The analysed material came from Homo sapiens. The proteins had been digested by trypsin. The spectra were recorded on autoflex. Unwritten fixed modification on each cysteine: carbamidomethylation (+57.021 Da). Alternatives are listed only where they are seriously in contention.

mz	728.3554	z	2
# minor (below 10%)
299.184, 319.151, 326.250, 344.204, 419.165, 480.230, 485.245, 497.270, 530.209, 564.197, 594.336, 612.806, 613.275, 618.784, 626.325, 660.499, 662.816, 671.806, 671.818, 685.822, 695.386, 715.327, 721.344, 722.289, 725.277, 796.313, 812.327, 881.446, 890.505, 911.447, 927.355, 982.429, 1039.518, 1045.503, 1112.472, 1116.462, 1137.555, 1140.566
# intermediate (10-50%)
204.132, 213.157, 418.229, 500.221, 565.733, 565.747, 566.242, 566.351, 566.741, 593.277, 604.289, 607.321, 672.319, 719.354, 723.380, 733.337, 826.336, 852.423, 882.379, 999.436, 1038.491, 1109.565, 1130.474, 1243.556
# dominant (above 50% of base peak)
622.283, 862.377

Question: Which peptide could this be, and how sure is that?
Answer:
- LVIMHEEGEVDGK: secure, 99%

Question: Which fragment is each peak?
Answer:
  204.13 y2
  418.23 y4
  604.29 y6
  733.34 y7
  862.38 y8
  999.44 y9
  500.22 y9^2+
  1130.47 y10
  565.75 y10^2+
  1243.56 y11
  622.28 y11^2+
  671.82 y12^2+
  213.16 b2
  594.34 b5
  723.38 b6
  852.42 b7
  1038.49 b9
  1137.56 b10
  715.33 y7-18
  1112.47 y10-18
  613.28 y11-18^2+
  662.82 y12-18^2+
  566.35 a5
  695.39 a6
  1109.57 a10
  719.35 prec-18^2+